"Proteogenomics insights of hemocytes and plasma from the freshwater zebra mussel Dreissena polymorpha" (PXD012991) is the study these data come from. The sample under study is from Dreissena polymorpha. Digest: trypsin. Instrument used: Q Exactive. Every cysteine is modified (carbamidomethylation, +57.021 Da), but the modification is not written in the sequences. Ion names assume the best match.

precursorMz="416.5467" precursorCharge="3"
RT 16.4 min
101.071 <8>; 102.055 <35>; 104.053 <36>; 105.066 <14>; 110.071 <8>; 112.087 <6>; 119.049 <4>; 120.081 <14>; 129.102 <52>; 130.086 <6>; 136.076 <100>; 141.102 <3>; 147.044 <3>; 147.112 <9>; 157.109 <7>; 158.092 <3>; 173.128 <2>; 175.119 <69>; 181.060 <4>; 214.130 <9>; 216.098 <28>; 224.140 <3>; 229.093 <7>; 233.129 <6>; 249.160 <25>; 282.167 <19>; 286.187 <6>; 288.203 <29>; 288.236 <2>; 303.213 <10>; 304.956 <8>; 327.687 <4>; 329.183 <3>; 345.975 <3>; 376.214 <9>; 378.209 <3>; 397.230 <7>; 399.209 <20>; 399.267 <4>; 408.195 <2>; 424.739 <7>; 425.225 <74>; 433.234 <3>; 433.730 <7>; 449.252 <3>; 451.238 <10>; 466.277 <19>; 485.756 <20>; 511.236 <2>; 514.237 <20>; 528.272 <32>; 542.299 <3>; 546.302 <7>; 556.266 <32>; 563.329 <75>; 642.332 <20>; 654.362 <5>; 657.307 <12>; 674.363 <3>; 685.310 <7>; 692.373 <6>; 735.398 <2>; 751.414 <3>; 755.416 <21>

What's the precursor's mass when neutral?
Mass (neutral) 1246.618 Da, computed as (m/z − 1.00728) × 3.

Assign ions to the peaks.
175.119 [y1 +R] | 303.213 [y2 +K] | 466.277 [y3 +Y] | 563.329 [y4 +P] | 282.167 [y4++] | 692.373 [y5 +E] | 214.130 [b2 +RG] | 425.225 [b4 +PN] | 556.266 [b5 +M] | 685.310 [b6 +E] | 157.109 [y1-H2O] | 158.092 [y1-NH3] | 286.187 [y2-NH3] | 449.252 [y3-NH3] | 546.302 [y4-NH3] | 674.363 [y5-H2O] | 408.195 [b4-NH3] | 397.230 [a4] | 528.272 [a5] | 102.055 [Imm-E] | 104.053 [Imm-M] | 112.087 [Imm-R-NH3] | 136.076 [Imm-Y]

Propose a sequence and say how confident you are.
RGPNMEPYKR
Confidence in the match: 90%

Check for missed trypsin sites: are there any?
The sequence shows 2: after R1 and K9.

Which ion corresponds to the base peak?
The m/z 136.076 peak is Imm-Y, meaning the immonium ion of tyrosine.